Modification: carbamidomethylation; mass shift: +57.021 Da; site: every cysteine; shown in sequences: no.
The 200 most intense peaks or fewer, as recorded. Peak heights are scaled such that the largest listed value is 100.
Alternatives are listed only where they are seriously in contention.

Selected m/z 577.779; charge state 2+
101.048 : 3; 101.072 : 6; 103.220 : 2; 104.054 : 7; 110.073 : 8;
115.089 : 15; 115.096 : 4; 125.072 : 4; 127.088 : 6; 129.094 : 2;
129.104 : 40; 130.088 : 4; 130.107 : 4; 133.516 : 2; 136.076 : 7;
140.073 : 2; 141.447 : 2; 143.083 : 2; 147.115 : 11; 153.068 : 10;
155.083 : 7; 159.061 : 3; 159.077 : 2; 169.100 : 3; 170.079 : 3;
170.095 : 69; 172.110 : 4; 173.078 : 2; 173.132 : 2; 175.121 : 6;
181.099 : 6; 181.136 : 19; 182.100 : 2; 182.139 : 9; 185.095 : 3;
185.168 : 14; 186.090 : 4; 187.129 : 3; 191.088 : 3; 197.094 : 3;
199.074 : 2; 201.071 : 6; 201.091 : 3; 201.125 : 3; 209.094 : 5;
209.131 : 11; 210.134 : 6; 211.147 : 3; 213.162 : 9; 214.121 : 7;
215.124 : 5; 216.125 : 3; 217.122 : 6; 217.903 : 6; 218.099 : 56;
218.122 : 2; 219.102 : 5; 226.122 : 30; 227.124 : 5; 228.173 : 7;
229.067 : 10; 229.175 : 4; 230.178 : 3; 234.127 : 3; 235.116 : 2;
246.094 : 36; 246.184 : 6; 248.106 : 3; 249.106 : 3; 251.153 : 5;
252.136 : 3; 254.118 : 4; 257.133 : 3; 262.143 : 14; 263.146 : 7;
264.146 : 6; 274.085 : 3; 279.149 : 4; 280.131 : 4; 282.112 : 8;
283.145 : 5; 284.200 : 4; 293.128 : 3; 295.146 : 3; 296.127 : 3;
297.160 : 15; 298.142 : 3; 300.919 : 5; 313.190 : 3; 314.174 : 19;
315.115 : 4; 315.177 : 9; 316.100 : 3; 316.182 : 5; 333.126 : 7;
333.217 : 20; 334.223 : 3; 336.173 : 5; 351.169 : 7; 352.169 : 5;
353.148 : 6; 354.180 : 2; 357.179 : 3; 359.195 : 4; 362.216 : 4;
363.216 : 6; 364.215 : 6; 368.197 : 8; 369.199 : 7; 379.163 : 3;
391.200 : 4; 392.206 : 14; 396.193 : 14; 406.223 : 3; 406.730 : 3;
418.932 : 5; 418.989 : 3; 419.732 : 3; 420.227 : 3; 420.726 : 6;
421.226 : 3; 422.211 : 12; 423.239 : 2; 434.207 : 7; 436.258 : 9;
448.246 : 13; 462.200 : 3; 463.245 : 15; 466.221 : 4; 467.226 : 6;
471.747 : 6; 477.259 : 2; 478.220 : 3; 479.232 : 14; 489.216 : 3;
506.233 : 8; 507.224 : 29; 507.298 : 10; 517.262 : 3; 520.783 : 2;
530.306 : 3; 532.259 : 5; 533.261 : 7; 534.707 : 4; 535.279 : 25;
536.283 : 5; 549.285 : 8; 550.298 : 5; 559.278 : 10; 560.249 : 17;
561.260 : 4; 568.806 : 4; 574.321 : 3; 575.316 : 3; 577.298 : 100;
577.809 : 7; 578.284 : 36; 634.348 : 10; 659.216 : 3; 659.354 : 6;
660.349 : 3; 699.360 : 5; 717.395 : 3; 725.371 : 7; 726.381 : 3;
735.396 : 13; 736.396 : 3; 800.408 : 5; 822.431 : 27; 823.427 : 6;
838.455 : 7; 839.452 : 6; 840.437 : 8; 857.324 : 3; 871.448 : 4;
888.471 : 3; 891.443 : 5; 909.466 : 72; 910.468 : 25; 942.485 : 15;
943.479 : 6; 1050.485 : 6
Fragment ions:
mz,ion
147.115,y(1)
246.184,y(2)
333.217,y(3)
448.246,y(4)
535.279,y(5)
634.348,y(6)
735.396,y(7)
822.431,y(8)
909.466,y(9)
246.094,b(2)
333.126,b(3)
129.104,y(1)-H2O
130.088,y(1)-NH3
228.173,y(2)-H2O
359.195,y(7)-H2O 2+
229.067,b(2)-NH3
315.115,b(3)-H2O
316.100,b(3)-NH3
218.099,a(2)
104.054,imm M
130.107,y(1)-H2O M+1
219.102,a(2) M+1
334.223,y(3) M+1
536.283,y(5) M+1
736.396,y(7) M+1
823.427,y(8) M+1
910.468,y(9) M+1
ID: NMSSTVSN(deam)SVK
Match confidence: 99%
Alternative assignments: nothing close
Modifications: deamidation on N8; Elemental formula: C45H79N13O20S; Calculated mass: 1153.5285 Da; Explained intensity: 28%; Bond coverage: 9 of 10; Measured neutral mass: 1153.543 Da; Order taken from the database: N1-M2

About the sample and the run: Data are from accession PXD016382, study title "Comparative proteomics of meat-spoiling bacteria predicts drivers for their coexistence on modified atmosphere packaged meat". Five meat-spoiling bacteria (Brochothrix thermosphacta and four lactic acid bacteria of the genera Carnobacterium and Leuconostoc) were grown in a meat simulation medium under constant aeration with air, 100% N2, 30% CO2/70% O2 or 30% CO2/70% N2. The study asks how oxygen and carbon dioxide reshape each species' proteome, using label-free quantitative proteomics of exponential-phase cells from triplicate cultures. Conditions of this sample: material: bacterial cells; medium: meat simulation medium; time: exponential growth phase. The digesting enzyme was trypsin. Acquired on Q Exactive HF-X with HCD.